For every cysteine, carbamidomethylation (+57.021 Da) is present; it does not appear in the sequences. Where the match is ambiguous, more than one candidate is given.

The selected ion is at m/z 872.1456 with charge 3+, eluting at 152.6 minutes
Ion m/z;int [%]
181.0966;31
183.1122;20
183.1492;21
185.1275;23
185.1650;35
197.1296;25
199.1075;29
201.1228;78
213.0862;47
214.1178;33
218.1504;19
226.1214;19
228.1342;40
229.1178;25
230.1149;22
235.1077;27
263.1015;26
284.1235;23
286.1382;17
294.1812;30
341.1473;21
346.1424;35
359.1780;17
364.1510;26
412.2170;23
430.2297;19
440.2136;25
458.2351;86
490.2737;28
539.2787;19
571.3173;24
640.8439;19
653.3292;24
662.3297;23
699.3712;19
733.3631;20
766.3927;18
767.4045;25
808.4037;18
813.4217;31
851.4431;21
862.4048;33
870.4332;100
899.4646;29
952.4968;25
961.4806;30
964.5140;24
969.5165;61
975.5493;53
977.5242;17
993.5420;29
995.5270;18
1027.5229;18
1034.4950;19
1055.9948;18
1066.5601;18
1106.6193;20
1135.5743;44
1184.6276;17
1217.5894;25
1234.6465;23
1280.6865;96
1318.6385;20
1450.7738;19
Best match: DIPDGAVVNLGIGLPTLVGNQLPADR
Match confidence: highly likely
Modified residues: none | Theoretical neutral mass: 2613.4126 Da | Backbone bonds with an ion: 11 of 25 | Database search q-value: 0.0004 | Protein: 3-oxoacid CoA-transferase, subunit B (Rmet_3668, Q1LH36) | Taxon: Cupriavidus metallidurans | Residues whose order the peaks leave open: D1-I2, P3-V8, N9-I12, G13-L14, P15-L17, A24-R26
Annotated peaks:
181.0966	y3^2
201.1228	a2
228.1342	int(GAV)
229.1178	b2
284.1235	int(PAD)
341.1473	int(PDGA)
440.2136	int(PDGAV)
458.2351	y4
539.2787	int(PDGAVV)
571.3173	y5
640.8439	y12^2
699.3712	y6
767.4045	b8
813.4217	y7
870.4332	y8
952.4968	y9-NH3
969.5165	y9
1034.4950	b11-NH3
1280.6865	y12
1450.7738	y14

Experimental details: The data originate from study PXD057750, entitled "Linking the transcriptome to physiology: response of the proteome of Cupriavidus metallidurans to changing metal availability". The sample material stems from Cupriavidus metallidurans CH34. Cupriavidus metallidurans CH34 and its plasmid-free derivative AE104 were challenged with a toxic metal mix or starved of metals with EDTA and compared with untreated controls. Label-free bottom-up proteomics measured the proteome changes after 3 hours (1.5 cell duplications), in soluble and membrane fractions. Recorded for this sample: medium: Tris-buffered mineral salt medium with sodium gluconate. Digestion protease: trypsin. MS/MS on Orbitrap Exploris 480, fragmentation by HCD.